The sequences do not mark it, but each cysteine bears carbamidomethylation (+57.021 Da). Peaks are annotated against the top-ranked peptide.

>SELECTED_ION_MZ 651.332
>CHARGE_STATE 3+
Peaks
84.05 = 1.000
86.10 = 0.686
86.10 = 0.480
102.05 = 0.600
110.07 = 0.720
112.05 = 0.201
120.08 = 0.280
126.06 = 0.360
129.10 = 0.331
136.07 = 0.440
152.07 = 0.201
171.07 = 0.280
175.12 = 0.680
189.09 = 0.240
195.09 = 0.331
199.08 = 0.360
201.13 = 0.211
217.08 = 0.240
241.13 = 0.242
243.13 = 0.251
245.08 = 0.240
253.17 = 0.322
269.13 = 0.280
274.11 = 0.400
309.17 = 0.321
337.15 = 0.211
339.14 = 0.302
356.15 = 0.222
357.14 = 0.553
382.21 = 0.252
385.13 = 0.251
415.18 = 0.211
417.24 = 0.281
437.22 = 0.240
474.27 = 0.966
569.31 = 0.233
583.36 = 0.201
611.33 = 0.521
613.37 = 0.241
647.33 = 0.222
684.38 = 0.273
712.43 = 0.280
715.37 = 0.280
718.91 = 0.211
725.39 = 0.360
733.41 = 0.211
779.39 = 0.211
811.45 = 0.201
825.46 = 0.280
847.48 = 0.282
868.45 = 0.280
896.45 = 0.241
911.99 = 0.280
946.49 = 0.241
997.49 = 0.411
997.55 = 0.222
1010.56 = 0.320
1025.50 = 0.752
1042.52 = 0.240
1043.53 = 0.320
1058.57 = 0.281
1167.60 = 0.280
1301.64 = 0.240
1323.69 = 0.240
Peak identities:
ion	m/z
y1 +R	175.12
y3 +LE	417.24
y4 +G	474.27
y5 +H	611.33
y11	1323.69
y15^2+	868.45
y16^2+ +S	911.99
b2 +ES	217.08
y7-NH3	779.39
b4-H2O	385.13
b8-H2O	896.45
b9-H2O	1025.50
a1	102.05
a2	189.09
internal-SDA	274.11
internal-HGLE	437.22
imm. E-H2O	84.05
imm. L/I	86.10
imm. H	110.07
Best candidate: ESDAILREEIANHGLER
Probability correct: 90%
Other candidates: none found
Modified residues: none | Calculated mass: 1950.9759 Da | Explained intensity: 41% | Cleavages seen: 7 of 16 | Protein: GMP synthase [glutamine-hydrolyzing] (guaA, P29727) | Taxon: Bacillus subtilis | Order taken from the database: D3-L6, R7-N12, L15-E16

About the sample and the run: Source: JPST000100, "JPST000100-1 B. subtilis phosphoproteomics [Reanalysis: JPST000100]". Sample from Bacillus subtilis. The sample: extract: phosphopeptide enrichment. The protein sample was treated with trypsin for digestion. Mass spectrometer used: TripleTOF 5600.